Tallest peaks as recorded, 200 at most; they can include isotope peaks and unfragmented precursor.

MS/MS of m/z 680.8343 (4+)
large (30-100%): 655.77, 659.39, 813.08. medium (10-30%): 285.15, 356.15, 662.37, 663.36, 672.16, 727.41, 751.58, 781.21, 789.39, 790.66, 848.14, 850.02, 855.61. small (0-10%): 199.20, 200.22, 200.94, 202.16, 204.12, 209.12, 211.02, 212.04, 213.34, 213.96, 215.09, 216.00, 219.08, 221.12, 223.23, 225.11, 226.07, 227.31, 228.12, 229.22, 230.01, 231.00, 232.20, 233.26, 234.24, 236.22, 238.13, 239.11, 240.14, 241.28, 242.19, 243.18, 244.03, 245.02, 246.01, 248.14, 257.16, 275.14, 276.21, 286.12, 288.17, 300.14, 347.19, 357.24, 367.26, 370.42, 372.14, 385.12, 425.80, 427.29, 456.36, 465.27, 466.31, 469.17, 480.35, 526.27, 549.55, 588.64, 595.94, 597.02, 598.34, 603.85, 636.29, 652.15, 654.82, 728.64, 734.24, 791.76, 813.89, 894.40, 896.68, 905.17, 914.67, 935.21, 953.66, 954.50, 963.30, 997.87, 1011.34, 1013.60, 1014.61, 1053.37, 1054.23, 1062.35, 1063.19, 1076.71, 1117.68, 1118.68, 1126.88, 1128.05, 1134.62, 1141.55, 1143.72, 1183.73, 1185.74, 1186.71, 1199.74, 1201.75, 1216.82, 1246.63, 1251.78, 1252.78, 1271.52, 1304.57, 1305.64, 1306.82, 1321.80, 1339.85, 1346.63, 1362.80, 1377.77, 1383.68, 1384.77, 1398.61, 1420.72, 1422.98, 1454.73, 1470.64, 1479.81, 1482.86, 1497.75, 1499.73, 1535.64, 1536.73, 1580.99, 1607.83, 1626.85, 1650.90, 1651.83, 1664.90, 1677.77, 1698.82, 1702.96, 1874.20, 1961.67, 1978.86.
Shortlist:
  (cam)-VQALEEANNDLENKIQDWYDKK - 90%
Theoretical neutral mass: 2719.3089 Da
Share of listed intensity explained: 50%
Bond coverage: 12 of 21
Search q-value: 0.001
From protein: Keratin, type I cytoskeletal 9 (KRT9, P35527)
Position in protein: 171-192
Residues the ladder does not order: A7-N8, E12-D17, W18-D20
What each peak is:
275.14  y2
285.15  b2
356.15  b3
357.24  b3 M+1
370.42  y5++
469.17  b4
598.34  b5
659.39  y16-H2O+++
727.41  b6
734.24  y11++
751.58  y18+++
781.21  b7-NH3 or y12-H2O++
789.39  y19+++
790.66  y12++
813.08  y20+++ or b14++
848.14  y13++
855.61  y21+++
894.40  b8-H2O
905.17  y14++
1062.35  y17++
1117.68  y18-H2O++
1126.88  y18++

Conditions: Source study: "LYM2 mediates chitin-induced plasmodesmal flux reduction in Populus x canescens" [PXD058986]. Source species: Populus tremula x Populus alba. Sample details: strain: INRA 717-1B4; material: leaf; extract: chitin bead affinity pull-down, SDS-PAGE gel slice in-gel tryptic digest. The enzyme used for digestion was trypsin. The instrument was LTQ Orbitrap Velos. Fragments were measured at unit resolution, so match them within 0.5 m/z.